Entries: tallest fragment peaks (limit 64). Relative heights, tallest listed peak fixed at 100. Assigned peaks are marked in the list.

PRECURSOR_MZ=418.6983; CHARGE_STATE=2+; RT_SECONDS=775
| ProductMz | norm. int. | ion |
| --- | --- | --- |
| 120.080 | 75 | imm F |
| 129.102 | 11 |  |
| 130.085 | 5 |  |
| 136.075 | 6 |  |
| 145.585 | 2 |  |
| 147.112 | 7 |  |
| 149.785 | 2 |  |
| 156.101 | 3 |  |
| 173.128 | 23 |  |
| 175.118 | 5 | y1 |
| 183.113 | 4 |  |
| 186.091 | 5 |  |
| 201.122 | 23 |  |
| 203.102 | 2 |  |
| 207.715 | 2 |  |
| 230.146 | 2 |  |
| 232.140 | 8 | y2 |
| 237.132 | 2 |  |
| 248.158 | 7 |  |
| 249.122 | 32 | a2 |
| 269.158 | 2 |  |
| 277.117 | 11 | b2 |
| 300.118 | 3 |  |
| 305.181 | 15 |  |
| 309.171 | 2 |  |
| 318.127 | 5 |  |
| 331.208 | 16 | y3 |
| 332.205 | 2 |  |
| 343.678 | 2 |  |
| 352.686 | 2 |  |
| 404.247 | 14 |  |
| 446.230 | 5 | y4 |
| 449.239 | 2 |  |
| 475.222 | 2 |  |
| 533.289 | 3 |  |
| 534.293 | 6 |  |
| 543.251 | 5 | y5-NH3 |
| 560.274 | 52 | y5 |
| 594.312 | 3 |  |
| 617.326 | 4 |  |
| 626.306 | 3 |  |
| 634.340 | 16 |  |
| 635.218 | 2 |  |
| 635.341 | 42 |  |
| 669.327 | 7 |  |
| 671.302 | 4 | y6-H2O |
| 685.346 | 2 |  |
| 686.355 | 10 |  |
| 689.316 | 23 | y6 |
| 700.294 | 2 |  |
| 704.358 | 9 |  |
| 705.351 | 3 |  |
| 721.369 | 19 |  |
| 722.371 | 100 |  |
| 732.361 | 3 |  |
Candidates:
1. FENDVGR	99%
PTMs: none
Mass error: -0.5 ppm
Explained intensity: 37%
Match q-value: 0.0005
Observed mass: 835.382 Da

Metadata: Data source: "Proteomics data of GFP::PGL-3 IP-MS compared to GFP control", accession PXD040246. The sample material stems from Caenorhabditis elegans. The sample: material: embryos; treatment: heat stress (26 °C); extract: GFP-Trap immunoprecipitation. Digestion protease: trypsin. Precursors were fragmented using HCD; instrument: Orbitrap Exploris 480.